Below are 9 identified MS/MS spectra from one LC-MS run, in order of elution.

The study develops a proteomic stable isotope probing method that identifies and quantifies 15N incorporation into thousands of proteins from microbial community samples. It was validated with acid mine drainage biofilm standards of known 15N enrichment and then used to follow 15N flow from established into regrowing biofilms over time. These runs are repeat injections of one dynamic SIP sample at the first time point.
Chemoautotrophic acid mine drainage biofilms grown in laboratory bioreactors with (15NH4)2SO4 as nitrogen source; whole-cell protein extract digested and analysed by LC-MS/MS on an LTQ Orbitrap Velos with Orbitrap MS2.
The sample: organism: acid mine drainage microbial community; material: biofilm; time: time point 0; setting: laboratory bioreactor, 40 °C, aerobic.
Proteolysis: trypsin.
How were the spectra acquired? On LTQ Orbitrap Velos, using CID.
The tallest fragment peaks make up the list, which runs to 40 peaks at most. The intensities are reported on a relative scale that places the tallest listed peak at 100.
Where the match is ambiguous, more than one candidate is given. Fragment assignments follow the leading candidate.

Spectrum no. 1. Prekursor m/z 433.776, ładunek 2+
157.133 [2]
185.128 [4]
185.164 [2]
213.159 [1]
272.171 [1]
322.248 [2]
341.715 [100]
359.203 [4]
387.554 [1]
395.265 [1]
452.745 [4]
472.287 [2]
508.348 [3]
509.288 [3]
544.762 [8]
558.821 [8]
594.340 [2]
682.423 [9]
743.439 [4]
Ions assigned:
* 341.72 = y6++
* 682.42 = y6
* 185.13 = b2
* 359.20 = y3
* 508.35 = b5
* 472.29 = y4
* 157.13 = a2
* 395.27 = b4
* 272.17 = y2
Match: IAPLISPR, firm, 98%
Molecular formula: C40H71N11O10
Theoretical neutral mass: 865.5385 Da
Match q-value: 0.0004
Observed mass: 865.537 Da

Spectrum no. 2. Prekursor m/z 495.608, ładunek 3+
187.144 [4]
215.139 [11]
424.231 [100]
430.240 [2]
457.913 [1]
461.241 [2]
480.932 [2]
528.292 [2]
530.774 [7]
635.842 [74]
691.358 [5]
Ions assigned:
* 424.23 = y11+++
* 635.84 = y11++
* 215.14 = b2
* 530.77 = y9++
* 187.14 = a2
* 528.29 = b9++
* 430.24 = y4
* 457.91 = y12+++
Match: ITPLPEKFESAPR, good, 90%
Molecular formula: C68H109N17O20
Theoretical neutral mass: 1483.8035 Da
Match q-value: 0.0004
Observed mass: 1483.802 Da

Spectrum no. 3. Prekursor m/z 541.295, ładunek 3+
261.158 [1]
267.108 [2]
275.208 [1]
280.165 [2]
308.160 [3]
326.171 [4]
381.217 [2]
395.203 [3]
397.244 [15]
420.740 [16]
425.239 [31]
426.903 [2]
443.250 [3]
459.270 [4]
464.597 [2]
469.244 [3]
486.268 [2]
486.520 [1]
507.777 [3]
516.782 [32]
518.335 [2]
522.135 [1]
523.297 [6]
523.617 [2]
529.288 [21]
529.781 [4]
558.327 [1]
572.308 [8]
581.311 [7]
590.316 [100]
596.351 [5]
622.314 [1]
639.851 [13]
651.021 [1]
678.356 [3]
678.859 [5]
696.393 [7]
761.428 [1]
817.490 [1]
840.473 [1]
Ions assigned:
* 590.32 = b5
* 516.78 = y9++
* 425.24 = b4-H2O
* 639.85 = y11++
* 572.31 = b5-H2O
* 696.39 = y12++
* 581.31 = y10-H2O++
* 326.17 = b3-H2O
* 459.27 = y8++
* 443.25 = b4
* 507.78 = y9-H2O++
* 464.60 = y12+++
* 426.90 = y11+++
* 381.22 = y7++
* 261.16 = internal-LF
* 761.43 = y7
Match: ETLVFDRPGTALFR, good, 90%
Molecular formula: C74H116N20O21
Theoretical neutral mass: 1620.8624 Da
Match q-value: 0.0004
Observed mass: 1620.863 Da

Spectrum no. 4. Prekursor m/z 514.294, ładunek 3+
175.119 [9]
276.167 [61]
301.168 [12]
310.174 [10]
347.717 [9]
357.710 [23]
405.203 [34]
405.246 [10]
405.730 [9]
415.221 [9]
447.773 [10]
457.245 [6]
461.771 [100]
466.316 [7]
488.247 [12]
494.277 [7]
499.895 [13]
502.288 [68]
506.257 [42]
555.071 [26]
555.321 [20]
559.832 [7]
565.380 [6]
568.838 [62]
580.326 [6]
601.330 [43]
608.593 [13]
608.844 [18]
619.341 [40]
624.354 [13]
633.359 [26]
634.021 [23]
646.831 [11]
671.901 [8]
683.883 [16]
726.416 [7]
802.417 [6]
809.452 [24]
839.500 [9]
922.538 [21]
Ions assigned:
* 461.77 = b8++
* 568.84 = b10++
* 276.17 = y2
* 601.33 = y5-H2O
* 506.26 = y4
* 619.34 = y5
* 633.36 = b11++
* 809.45 = b7
* 357.71 = y6-H2O++
* 922.54 = b8
* 683.88 = b12++
* 624.35 = b11-H2O++
* 488.25 = y4-H2O
* 301.17 = y5-H2O++
* 310.17 = y5++
* 175.12 = y1
* 415.22 = y7-H2O++
* 347.72 = b6++
* 466.32 = b4
* 559.83 = b10-H2O++
* 565.38 = b5
Match: RPVIVEDLLTETR, firm, 99%
Molecular formula: C67H117N19O22
Theoretical neutral mass: 1539.8621 Da
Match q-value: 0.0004
Observed mass: 1539.860 Da

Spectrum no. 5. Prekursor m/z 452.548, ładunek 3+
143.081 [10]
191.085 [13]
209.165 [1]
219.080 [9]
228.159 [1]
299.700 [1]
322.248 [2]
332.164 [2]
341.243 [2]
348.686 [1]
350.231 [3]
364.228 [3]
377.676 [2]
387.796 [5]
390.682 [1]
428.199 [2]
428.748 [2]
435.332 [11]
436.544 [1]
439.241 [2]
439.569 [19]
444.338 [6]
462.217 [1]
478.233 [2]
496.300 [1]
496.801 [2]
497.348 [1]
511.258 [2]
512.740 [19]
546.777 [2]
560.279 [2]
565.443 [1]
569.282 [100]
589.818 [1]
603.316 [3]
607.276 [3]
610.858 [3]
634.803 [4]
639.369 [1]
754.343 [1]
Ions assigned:
* 569.28 = y9++
* 512.74 = y8++
* 191.09 = a2
* 219.08 = b2
* 634.80 = y10++
* 332.16 = b3
* 560.28 = y9-H2O++
* 462.22 = y7++
Match: SMITSFFEHEK, good, 90%
Molecular formula: C61H90N14O19S
Theoretical neutral mass: 1354.6227 Da
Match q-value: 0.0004
Observed mass: 1354.622 Da

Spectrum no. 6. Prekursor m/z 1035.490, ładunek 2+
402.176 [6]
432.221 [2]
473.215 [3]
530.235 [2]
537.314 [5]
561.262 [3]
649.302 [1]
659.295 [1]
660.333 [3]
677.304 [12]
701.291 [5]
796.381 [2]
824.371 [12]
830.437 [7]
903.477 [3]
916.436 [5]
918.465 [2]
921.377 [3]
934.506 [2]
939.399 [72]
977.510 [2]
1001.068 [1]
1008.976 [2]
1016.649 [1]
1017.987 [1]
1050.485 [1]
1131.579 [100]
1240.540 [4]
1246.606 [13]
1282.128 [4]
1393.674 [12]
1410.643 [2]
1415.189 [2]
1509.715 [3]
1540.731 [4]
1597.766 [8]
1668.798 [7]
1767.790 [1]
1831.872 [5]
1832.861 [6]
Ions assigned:
* 1131.58 = y11
* 939.40 = b8
* 1246.61 = y12
* 824.37 = b7
* 1393.67 = y13
* 677.30 = b6
* 1597.77 = y15
* 830.44 = y8
* 1668.80 = y16
* 1832.86 = y17 13C
* 402.18 = b3
* 916.44 = y17++
* 1831.87 = y17
* 1540.73 = y14
* 1240.54 = b11
* 561.26 = y5
* 473.22 = b4
* 1509.72 = b14
* 660.33 = y6
* 530.24 = b5
* 796.38 = a7
* 432.22 = y4
* 977.51 = y9
* 1410.64 = b13
* 1767.79 = b16
* 659.30 = b6-H2O
Match: THYAGFFDPGFGLVEEGAR, firm, 99%
Molecular formula: C96H132N24O28
Theoretical neutral mass: 2068.9643 Da
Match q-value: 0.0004
Observed mass: 2068.965 Da

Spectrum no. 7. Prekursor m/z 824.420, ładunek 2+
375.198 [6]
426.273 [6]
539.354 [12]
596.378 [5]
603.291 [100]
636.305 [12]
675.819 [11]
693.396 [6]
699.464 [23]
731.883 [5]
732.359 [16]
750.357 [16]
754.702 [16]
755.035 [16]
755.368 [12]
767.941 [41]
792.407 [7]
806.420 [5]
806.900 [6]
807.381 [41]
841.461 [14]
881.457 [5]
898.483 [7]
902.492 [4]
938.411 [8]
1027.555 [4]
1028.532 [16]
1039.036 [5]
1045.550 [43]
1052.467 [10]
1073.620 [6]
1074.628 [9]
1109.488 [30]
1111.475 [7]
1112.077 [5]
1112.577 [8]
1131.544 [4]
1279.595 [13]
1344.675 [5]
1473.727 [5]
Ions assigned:
* 603.29 = y5
* 1045.55 = b11
* 807.38 = y7
* 1109.49 = y10
* 732.36 = y14++
* 750.36 = y6
* 1028.53 = b11-NH3
* 841.46 = b9
* 1279.60 = y12
* 539.35 = b6
* 675.82 = y13++
* 1052.47 = y9
* 898.48 = b10
* 375.20 = y3
* 693.40 = b8-NH3
* 426.27 = b5
* 881.46 = b10-NH3
* 596.38 = b7
* 1344.68 = b14
* 1473.73 = b15
Match: IALAGLGNMGFPMAER, firm, 99%
Molecular formula: C72H118N20O20S2
Theoretical neutral mass: 1646.8273 Da
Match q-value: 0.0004
Observed mass: 1646.825 Da

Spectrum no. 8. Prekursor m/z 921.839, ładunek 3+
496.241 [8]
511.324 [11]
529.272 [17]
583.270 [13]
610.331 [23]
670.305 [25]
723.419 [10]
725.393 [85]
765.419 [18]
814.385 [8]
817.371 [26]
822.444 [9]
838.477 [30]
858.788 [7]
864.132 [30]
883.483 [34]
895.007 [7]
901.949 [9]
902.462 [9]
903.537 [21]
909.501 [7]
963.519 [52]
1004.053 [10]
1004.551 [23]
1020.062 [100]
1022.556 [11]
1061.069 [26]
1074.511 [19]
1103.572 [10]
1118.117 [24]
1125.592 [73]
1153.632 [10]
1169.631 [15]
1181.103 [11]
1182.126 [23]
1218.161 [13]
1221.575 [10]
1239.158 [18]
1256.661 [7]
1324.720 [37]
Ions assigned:
* 1020.06 = b18++
* 725.39 = y7
* 963.52 = b17++
* 1324.72 = b24++
* 838.48 = y8
* 1118.12 = b20++
* 610.33 = y6-H2O
* 529.27 = y5
* 1218.16 = b22++
* 1153.63 = b21++
Match: LLYPVKDDIPVMLVEEALPVAEGRP, good, 90%
Molecular formula: C127H207N29O37S
Theoretical neutral mass: 2762.4928 Da
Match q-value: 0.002
Observed mass: 2762.495 Da

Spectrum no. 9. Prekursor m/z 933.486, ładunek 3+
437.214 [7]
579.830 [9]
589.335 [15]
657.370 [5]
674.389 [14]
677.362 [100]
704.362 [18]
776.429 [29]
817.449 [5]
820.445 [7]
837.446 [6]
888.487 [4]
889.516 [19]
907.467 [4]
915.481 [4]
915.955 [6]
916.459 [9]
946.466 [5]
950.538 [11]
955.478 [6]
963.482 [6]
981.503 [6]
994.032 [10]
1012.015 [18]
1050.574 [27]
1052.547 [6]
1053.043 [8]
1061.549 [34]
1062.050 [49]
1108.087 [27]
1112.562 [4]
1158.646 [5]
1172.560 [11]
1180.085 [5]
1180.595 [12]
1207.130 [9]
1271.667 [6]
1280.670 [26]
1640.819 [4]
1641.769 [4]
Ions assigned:
* 677.36 = y5
* 776.43 = y6
* 889.52 = y7
* 674.39 = b6
* 950.54 = b8
* 916.46 = y16-NH3++
* 579.83 = y10++
* 981.50 = y17++
* 915.96 = y16-H2O++
* 837.45 = b7
* 1158.65 = y10
* 657.37 = b6-NH3
* 1112.56 = y19++
* 1640.82 = b14
Match: LFNSLVYISM(+15.99)NIDNPTALVPYLER, good, 90%
Molecular formula: C128H200N30O38S
Theoretical neutral mass: 2797.4361 Da
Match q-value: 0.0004
Observed mass: 2797.436 Da